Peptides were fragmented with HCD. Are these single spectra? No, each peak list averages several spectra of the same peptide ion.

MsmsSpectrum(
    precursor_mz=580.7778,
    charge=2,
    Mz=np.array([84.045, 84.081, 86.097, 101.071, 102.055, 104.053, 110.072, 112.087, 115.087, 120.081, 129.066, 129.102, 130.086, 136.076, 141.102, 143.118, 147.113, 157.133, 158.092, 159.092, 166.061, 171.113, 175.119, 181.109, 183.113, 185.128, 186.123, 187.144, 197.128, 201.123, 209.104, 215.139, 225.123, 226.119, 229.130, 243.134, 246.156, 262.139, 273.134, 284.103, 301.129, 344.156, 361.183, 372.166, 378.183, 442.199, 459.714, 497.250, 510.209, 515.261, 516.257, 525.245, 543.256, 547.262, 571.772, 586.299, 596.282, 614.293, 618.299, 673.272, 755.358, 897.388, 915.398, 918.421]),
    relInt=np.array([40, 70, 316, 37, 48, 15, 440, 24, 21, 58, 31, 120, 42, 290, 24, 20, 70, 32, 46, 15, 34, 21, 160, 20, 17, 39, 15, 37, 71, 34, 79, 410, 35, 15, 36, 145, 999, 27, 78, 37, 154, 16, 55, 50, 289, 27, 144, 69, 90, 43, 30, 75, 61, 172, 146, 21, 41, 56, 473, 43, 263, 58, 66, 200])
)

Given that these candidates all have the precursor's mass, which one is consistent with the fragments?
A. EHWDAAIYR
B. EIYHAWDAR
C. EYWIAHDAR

B

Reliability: confident
Peak labels:
175.119 → y1 +R
246.156 → y2 +A
361.183 → y3 +D
547.262 → y4 +W
618.299 → y5 +A
755.358 → y6 +H
378.183 → y6^2+
918.421 → y7 +Y
459.714 → y7^2+
516.257 → y8^2+ +I
243.134 → b2 +EI
543.256 → b4 +YH
614.293 → b5 +A
915.398 → b7 +WD
158.092 → y1-17
229.130 → y2-17
344.156 → y3-17
225.123 → b2-18
525.245 → b4-18
596.282 → b5-18
897.388 → b7-18
102.055 → a1
215.139 → a2
515.261 → a4
586.299 → a5
571.772 → p-18^2+
181.109 → internal-HA-28
209.104 → internal-HA
273.134 → internal-YH-28
301.129 → internal-YH
372.166 → internal-YHA
510.209 → internal-HAWD
84.045 → immonium E-18
86.097 → immonium L/I
110.072 → immonium H
112.087 → immonium R-17
136.076 → immonium Y
159.092 → immonium W